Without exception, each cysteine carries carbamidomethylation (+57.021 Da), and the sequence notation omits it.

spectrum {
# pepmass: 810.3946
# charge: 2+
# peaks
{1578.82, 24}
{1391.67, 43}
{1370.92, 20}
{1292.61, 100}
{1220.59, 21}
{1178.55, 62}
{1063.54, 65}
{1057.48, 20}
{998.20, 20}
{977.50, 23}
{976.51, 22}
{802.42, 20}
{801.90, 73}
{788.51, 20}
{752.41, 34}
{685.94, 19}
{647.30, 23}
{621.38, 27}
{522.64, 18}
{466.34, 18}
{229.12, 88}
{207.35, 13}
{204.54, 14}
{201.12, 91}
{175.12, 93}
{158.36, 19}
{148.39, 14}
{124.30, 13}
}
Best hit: EVVNDSSHMSLFVR [high]
Modifications: none
Molecular formula: C69H110N20O23S
Intensity explained: 69%
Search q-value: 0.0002
From protein: Exosome complex component 10 homolog (LOC113502926, A0A7E5WIJ7)
Protein's organism: Trichoplusia ni
Measured neutral mass: 1618.775 Da
Peak assignments:
175.12: y1
621.38: y5
752.41: y6
976.51: y8
1063.54: y9
1178.55: y10
1292.61: y11
1391.67: y12
229.12: b2
201.12: a2
801.90: precursor-NH3++

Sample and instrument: Species in the dataset: Spodoptera frugiperda and Trichoplusia ni. The protein sample was treated with trypsin for digestion. These are deconvoluted peaks, so an ion of higher charge, the precursor included, can appear at its 1+ m/z.